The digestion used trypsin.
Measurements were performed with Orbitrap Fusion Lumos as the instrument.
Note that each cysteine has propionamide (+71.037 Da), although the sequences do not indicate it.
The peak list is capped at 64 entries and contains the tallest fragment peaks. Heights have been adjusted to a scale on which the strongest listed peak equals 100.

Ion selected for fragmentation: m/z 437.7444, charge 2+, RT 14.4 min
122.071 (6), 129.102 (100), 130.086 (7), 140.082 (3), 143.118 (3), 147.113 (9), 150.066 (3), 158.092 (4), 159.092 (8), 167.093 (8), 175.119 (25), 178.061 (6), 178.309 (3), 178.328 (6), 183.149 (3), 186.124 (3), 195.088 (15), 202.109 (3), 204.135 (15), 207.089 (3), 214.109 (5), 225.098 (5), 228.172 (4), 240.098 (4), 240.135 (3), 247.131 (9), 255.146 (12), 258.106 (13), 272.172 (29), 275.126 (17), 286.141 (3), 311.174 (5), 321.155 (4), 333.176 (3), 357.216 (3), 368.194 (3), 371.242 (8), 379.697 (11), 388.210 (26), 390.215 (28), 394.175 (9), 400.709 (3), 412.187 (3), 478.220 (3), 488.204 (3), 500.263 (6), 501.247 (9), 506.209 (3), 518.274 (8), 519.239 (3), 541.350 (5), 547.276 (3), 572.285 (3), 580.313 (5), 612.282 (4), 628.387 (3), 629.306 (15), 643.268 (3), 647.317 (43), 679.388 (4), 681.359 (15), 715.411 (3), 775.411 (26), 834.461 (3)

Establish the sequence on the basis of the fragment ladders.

Charge 2+ and m/z 437.7444 put the neutral mass of the precursor at 873.474 Da.

y series, C-terminal end first, starting from the mass of water plus a proton (19.018):
y1 147.113: +128.095 = K
y2 204.135: +57.022 = G
y3 390.215: +186.080 = W
y4 518.274: +128.059 = Q
y5 647.317: +129.043 = E
y6 775.411: +128.094 = K
The gap from the last y ion to the whole peptide (MH+) is 99.07, which corresponds to V

In the b series, reading runs from the N-terminus and begins at a proton (1.007):
b2 228.172: +227.165 = a gap, perhaps K + V
b3 357.216: +129.044 = E

So the match is VKEQWGK, and its mass works out to 873.471 Da.

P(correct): 99%
Labelled peaks:
ion	m/z
y1-H2O	129.10
y1-NH3	130.09
y1	147.11
imm(W)	159.09
y2-H2O	186.12
y2	204.14
b2	228.17
b3	357.22
y6-NH3^2	379.70
y6^2	388.21
y3	390.22
y4-H2O	500.26
y4-NH3	501.25
y4	518.27
int KEQW	572.29
y5-H2O	629.31
y5	647.32
y6	775.41